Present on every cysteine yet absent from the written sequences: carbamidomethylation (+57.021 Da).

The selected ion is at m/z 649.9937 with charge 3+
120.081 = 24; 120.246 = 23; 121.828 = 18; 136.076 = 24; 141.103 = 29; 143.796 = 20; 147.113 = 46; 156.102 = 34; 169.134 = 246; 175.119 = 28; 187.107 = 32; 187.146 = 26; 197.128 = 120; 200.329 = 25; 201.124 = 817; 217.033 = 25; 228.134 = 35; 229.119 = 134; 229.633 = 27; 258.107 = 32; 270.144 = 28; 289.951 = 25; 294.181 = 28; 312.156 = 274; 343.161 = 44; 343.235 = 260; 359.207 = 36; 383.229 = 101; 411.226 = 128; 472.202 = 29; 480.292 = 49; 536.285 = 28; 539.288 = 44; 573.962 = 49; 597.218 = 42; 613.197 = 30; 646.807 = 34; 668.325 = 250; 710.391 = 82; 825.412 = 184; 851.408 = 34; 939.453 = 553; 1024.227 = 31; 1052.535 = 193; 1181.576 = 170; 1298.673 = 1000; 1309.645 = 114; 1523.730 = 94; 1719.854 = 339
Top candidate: DIPVDVQEINDTEHPVK, probability 0.99
Molecular formula: C84H134N22O31
Error: +0.4 ppm
Share of listed intensity explained: 70%
Backbone bonds with an ion: 11 of 16
Order not fixed by the main ion series: D1-I2, P3-V4, D5-V6, T12-E13, P15-V16
Fragment annotation:
120.081 = 24 = unknown; 120.246 = 23 = unknown; 121.828 = 18 = unknown; 136.076 = 24 = unknown; 141.103 = 29 = unknown; 143.796 = 20 = unknown; 147.113 = 46 = y(1); 156.102 = 34 = unknown; 169.134 = 246 = int(PV-CO); 175.119 = 28 = unknown; 187.107 = 32 = unknown; 187.146 = 26 = unknown; 197.128 = 120 = int(PV); 200.329 = 25 = unknown; 201.124 = 817 = a(2); 217.033 = 25 = unknown; 228.134 = 35 = int(VQ); 229.119 = 134 = b(2); 229.633 = 27 = unknown; 258.107 = 32 = int(QE); 270.144 = 28 = unknown; 289.951 = 25 = unknown; 294.181 = 28 = unknown; 312.156 = 274 = int(PVD); 343.161 = 44 = int(DVQ); 343.235 = 260 = y(3); 359.207 = 36 = unknown; 383.229 = 101 = unknown; 411.226 = 128 = int(PVDV); 472.202 = 29 = int(DVQE); 480.292 = 49 = y(4); 536.285 = 28 = unknown; 539.288 = 44 = unknown; 573.962 = 49 = unknown; 597.218 = 42 = unknown; 613.197 = 30 = unknown; 646.807 = 34 = y(11)-NH3++; 668.325 = 250 = int(PVDVQE); 710.391 = 82 = y(6); 825.412 = 184 = y(7); 851.408 = 34 = unknown; 939.453 = 553 = y(8); 1024.227 = 31 = unknown; 1052.535 = 193 = y(9); 1181.576 = 170 = y(10); 1298.673 = 1000 = unknown; 1309.645 = 114 = y(11); 1523.730 = 94 = y(13); 1719.854 = 339 = y(15)

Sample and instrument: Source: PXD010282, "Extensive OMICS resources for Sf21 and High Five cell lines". The study's record names Spodoptera frugiperda and Trichoplusia ni. Conditions of this sample: strain: High Five; material: cells; extract: tryptic peptides, high pH reversed-phase prefractionated; method: MaxQuant Andromeda peak list, HCD FTMS. enzyme=trypsin. The peak lists were processed by MaxQuant, which moves fragments of known charge to their 1+ m/z.